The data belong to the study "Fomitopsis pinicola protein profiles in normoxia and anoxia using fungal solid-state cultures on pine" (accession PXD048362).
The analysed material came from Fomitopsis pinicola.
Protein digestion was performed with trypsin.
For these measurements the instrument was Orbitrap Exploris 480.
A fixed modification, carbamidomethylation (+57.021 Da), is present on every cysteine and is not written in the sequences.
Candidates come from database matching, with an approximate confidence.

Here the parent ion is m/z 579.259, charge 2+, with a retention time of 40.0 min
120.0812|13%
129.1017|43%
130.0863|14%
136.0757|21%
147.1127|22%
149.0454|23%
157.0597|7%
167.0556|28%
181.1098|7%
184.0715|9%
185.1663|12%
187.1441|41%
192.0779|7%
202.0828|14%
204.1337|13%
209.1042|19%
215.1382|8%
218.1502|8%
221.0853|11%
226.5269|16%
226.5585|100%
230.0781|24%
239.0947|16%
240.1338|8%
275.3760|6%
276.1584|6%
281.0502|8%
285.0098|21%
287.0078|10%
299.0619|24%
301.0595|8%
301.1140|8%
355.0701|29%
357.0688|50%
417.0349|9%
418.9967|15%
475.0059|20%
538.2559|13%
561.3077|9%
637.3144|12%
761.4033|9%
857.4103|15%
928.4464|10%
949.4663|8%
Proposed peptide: NDAGYVDFEK
Certainty: 99%
PTMs: none; Chemical formula: C51H72N12O19; Theoretical neutral mass: 1156.5037 Da; Explained intensity: 28%; Cleavages seen: 6 of 9; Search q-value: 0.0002; Source protein: Vacuolar protein sorting/targeting protein 10 (FOMPIDRAFT_101305, S8F7V6); Protein positions: 1000-1009; Order not shown by the fragments: N1-D2, G4-Y5, D7-F8
Peak labels: 129.10 y1-H2O | 230.08 b2 | 147.11 y1 | 136.08 imm Y | 857.41 y7 | 130.09 y1-NH3 | 202.08 a2 | 120.08 imm F | 538.26 y4 | 637.31 y5 | 928.45 y8 | 301.11 b3 | 276.16 y2